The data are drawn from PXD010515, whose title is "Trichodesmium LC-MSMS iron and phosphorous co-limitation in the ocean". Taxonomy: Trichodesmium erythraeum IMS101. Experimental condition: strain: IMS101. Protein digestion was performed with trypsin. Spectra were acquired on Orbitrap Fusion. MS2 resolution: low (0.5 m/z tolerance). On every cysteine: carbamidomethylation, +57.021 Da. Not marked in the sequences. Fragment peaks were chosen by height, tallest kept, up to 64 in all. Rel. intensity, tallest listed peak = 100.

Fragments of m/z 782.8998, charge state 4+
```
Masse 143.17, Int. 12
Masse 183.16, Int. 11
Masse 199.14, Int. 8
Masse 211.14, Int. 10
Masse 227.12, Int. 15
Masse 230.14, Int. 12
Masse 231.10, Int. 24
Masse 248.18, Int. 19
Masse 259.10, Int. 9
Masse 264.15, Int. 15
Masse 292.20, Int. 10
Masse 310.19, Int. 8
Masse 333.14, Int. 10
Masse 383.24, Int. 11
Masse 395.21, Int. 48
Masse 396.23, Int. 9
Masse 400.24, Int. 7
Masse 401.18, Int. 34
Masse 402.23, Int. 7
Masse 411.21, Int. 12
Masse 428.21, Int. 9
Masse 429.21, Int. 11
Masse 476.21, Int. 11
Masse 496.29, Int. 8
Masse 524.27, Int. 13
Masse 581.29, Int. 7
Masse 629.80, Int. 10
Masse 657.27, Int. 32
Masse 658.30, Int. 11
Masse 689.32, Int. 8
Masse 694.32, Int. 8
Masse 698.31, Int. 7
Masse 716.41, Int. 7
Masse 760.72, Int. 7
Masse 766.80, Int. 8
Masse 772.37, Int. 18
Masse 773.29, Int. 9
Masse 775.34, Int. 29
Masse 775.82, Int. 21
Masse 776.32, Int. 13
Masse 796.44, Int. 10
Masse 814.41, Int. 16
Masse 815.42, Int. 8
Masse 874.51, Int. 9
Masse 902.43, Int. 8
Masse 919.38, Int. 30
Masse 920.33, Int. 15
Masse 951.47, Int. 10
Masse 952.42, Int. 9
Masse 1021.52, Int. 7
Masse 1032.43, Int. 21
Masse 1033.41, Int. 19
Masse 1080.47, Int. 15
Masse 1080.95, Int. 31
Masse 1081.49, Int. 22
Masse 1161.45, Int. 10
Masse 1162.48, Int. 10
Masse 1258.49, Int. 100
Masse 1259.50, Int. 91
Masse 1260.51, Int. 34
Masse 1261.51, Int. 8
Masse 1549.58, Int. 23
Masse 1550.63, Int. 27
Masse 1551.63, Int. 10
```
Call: QFGILTTAHPLLSSLPGHPEIFDFDYGR
Confidence: 0.90
Formula: C146H214N36O41
Precursor error: -2.1 ppm
Share of listed intensity explained: 58%
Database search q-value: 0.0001
Order not fixed by the main ion series: Q1-G3, I4-H9, P10-L15, P16-G17, F24-D25, Y26-R28
Identified fragments:
```
Masse 143.17, Int. 12 (unassigned)
Masse 183.16, Int. 11 (unassigned)
Masse 199.14, Int. 8 (unassigned)
Masse 211.14, Int. 10 (unassigned)
Masse 227.12, Int. 15 (unassigned)
Masse 230.14, Int. 12 (unassigned)
Masse 231.10, Int. 24 (unassigned)
Masse 248.18, Int. 19 (a2)
Masse 259.10, Int. 9 (b2-NH3)
Masse 264.15, Int. 15 (unassigned)
Masse 292.20, Int. 10 (unassigned)
Masse 310.19, Int. 8 (unassigned)
Masse 333.14, Int. 10 (b3)
Masse 383.24, Int. 11 (unassigned)
Masse 395.21, Int. 48 (y3)
Masse 396.23, Int. 9 (y3 iso1)
Masse 400.24, Int. 7 (unassigned)
Masse 401.18, Int. 34 (unassigned)
Masse 402.23, Int. 7 (unassigned)
Masse 411.21, Int. 12 (unassigned)
Masse 428.21, Int. 9 (b4-H2O)
Masse 429.21, Int. 11 (b4-NH3)
Masse 476.21, Int. 11 (unassigned)
Masse 496.29, Int. 8 (unassigned)
Masse 524.27, Int. 13 (unassigned)
Masse 581.29, Int. 7 (y9++)
Masse 629.80, Int. 10 (y10++)
Masse 657.27, Int. 32 (y5)
Masse 658.30, Int. 11 (y5 iso1)
Masse 689.32, Int. 8 (y11-H2O++)
Masse 694.32, Int. 8 (unassigned)
Masse 698.31, Int. 7 (y11++)
Masse 716.41, Int. 7 (unassigned)
Masse 760.72, Int. 7 (unassigned)
Masse 766.80, Int. 8 (unassigned)
Masse 772.37, Int. 18 (y6)
Masse 773.29, Int. 9 (y6 iso1)
Masse 775.34, Int. 29 (y13++)
Masse 775.82, Int. 21 (unassigned)
Masse 776.32, Int. 13 (unassigned)
Masse 796.44, Int. 10 (unassigned)
Masse 814.41, Int. 16 (b8-H2O)
Masse 815.42, Int. 8 (unassigned)
Masse 874.51, Int. 9 (unassigned)
Masse 902.43, Int. 8 (y7-NH3)
Masse 919.38, Int. 30 (y7)
Masse 920.33, Int. 15 (y7 iso1)
Masse 951.47, Int. 10 (b9-H2O)
Masse 952.42, Int. 9 (unassigned)
Masse 1021.52, Int. 7 (unassigned)
Masse 1032.43, Int. 21 (y8)
Masse 1033.41, Int. 19 (unassigned)
Masse 1080.47, Int. 15 (unassigned)
Masse 1080.95, Int. 31 (y19++)
Masse 1081.49, Int. 22 (unassigned)
Masse 1161.45, Int. 10 (y9)
Masse 1162.48, Int. 10 (unassigned)
Masse 1258.49, Int. 100 (y10)
Masse 1259.50, Int. 91 (y10 iso1)
Masse 1260.51, Int. 34 (unassigned)
Masse 1261.51, Int. 8 (unassigned)
Masse 1549.58, Int. 23 (y13)
Masse 1550.63, Int. 27 (y13 iso1)
Masse 1551.63, Int. 10 (unassigned)
```